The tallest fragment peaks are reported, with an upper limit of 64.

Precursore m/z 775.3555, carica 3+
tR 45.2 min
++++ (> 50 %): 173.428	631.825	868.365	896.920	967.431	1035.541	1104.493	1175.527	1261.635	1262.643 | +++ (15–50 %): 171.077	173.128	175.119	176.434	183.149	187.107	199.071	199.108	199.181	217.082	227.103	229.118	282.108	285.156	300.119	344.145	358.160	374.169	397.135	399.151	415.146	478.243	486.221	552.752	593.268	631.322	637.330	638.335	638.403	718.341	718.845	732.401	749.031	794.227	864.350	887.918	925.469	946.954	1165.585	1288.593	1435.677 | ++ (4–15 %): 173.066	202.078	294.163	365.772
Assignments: 175.119 is y1 +R, 478.243 is y4 +TMA, 593.268 is y5 +D, 868.365 is y8 +SGM, 967.431 is y9 +V, 1104.493 is y10 +H, 552.752 is y10++, 1175.527 is y11 +A, 1435.677 is y13 +FI, 718.341 is y13++, 896.920 is y16++ +EDL, 217.082 is b2 +ES, 887.918 is y16-H2O++, 199.071 is b2-H2O, 300.119 is b3-H2O, 415.146 is b4-H2O, 187.107 is int(VS), 229.118 is int(VE), 344.145 is int(DVE), 358.160 is int(EDL), 718.845 is y13++ iso1
Best match: ESTDVEDLFIAHVSGMDTMAR (confident)
Modified residues: none; Elemental formula: C97H154N26O36S2; Theoretical neutral mass: 2323.0460 Da; Precursor error: -0.6 ppm; Matched intensity: 45%; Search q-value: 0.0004; Neutral mass: 2323.045 Da; Order taken from the database: E1-S2, T3-V5, E6-L8, F9-I10, S14-M16, T18-A20

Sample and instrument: The digest was prepared with trypsin. Spectra were recorded on Orbitrap Fusion using HCD fragmentation.